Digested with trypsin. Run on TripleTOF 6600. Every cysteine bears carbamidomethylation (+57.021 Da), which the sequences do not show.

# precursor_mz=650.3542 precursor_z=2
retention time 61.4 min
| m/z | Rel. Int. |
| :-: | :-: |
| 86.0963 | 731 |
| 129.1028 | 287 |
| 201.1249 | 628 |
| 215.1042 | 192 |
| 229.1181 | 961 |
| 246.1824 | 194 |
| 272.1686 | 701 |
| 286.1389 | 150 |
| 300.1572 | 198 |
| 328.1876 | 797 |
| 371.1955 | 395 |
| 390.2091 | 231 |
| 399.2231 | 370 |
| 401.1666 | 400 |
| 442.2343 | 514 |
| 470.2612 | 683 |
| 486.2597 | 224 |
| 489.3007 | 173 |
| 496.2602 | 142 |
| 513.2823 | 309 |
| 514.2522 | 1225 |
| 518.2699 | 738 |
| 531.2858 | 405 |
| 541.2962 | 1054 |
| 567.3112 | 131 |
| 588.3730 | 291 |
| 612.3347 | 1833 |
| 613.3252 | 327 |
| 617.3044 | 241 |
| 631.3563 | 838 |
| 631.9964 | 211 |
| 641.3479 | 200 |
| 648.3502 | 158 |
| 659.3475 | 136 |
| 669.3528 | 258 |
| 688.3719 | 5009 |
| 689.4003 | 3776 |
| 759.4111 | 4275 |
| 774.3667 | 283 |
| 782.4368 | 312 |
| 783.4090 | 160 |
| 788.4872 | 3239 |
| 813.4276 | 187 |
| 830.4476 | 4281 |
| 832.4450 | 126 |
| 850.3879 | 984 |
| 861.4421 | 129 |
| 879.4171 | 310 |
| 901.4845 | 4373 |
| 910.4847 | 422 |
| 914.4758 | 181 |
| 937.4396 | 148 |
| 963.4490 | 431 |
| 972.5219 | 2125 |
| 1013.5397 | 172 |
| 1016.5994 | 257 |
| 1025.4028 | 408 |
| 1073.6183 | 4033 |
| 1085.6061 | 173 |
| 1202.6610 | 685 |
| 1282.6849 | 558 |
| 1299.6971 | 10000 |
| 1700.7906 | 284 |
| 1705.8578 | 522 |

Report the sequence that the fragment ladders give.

The precursor at m/z 650.3542, charge 2+, has a neutral mass of 1298.694 Da.

y ladder from the C-terminus, baseline water + proton = 19.018:
y? 390.2091: +371.1913 = an unread stretch
y? 518.2699: +128.0608 = Q
y? 631.3563: +113.0864 = L/I
y? 688.3719: +57.0156 = G
y? 759.4111: +71.0392 = A
y? 830.4476: +71.0365 = A
y? 901.4845: +71.0369 = A
y? 972.5219: +71.0374 = A
y? 1085.6061: +113.0842 = L/I
End of the y ladder to MH+: 214.10 = maybe D + V; order not shown

b ladder as read from the N-terminus, with a proton (1.007) as the base:
b2 215.1042: +214.0969 = maybe D + V; order not shown
b3 328.1876: +113.0834 = L/I
b4 399.2231: +71.0355 = A
b5 470.2612: +71.0381 = A
b6 541.2962: +71.0350 = A
b7 612.3347: +71.0385 = A
b8 669.3528: +57.0181 = G
b9 782.4368: +113.0840 = L/I

So far the sequence reads (214.0969 Da)LAAAAGLQ(371.1913 Da), with masses in place of the unread parts. L = Leu or Ile.

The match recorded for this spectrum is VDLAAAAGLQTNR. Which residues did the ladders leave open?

214.0969 = VD (calculated 214.095)
371.1913 = TNR (calculated 371.192)
Calculated mass 1298.694 Da; observed 1298.694 Da.

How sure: 99%
Assignments:
- immonium L/I, 86.0963
- internal-DL-CO, 201.1249
- b2, 215.1042
- internal-DL, 229.1181
- internal-DLA, 300.1572
- b3, 328.1876
- internal-DLAA, 371.1955
- y3, 390.2091
- b4, 399.2231
- b5, 470.2612
- y4, 518.2699
- b6, 541.2962
- b7, 612.3347
- y5, 631.3563
- precursor-H2O^2, 641.3479
- b8, 669.3528
- y6, 688.3719
- y7, 759.4111
- b9, 782.4368
- y8-NH3, 813.4276
- y8, 830.4476
- y9, 901.4845
- y10, 972.5219
- y11, 1085.6061
- precursor, 1299.6971
Probable co-eluting peptide: MLGEDRVIVYDQPGTTR/3 at m/z 650.66, with y5 531.2858, y6 659.3475, b8 914.4758, y8 937.4396, b9 1013.5397, y15 1705.8578